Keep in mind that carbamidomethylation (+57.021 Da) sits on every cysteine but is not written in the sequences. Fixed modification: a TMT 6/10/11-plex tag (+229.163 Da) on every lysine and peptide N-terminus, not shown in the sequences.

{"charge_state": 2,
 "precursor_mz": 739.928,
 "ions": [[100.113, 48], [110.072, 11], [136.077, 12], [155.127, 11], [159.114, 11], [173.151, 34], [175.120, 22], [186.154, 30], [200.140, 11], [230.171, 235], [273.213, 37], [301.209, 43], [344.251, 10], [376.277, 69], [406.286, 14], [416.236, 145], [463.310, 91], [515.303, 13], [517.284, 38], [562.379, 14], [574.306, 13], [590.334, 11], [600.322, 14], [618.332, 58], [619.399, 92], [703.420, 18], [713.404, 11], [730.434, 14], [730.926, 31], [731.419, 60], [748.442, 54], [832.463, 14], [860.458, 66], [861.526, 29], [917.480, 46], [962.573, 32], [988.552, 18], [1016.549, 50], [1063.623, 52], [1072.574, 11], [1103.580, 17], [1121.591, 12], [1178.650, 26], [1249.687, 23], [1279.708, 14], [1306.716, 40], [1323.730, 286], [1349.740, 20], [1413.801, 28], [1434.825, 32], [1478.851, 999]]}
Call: ADTTLEGVSK, firm, 99%
Mods: only the fixed ones
Formula: C58[13C]8H113N13[15N]2O22
Monoisotopic mass: 1477.8394 Da
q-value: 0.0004
Residues whose order the peaks leave open: none
Matched peaks: 230.171 = cleaved tag, 273.213 = a1, 301.209 = b1, 376.277 = y1, 416.236 = b2, 463.310 = y2, 517.284 = b3, 562.379 = y3, 590.334 = a4, 600.322 = b4-18, 618.332 = b4, 619.399 = y4, 703.420 = a5, 713.404 = b5-18, 730.434 = y5-18, 730.926 = precursor-18^2, 731.419 = b5, 748.442 = y5, 832.463 = a6, 860.458 = b6, 861.526 = y6, 917.480 = b7, 962.573 = y7, 988.552 = a8, 1016.549 = b8, 1063.623 = y8, 1103.580 = b9, 1178.650 = y9, 1478.851 = precursor

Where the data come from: The material is from Cupriavidus necator H16. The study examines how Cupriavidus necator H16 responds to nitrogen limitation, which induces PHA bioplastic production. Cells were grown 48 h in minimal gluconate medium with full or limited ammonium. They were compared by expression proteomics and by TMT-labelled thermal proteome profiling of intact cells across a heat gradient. Recorded for this sample: strain: H16; material: cells. The peptides result from digestion with trypsin. The spectra were recorded on Q Exactive. These are deconvoluted peaks, so an ion of higher charge, the precursor included, can appear at its 1+ m/z.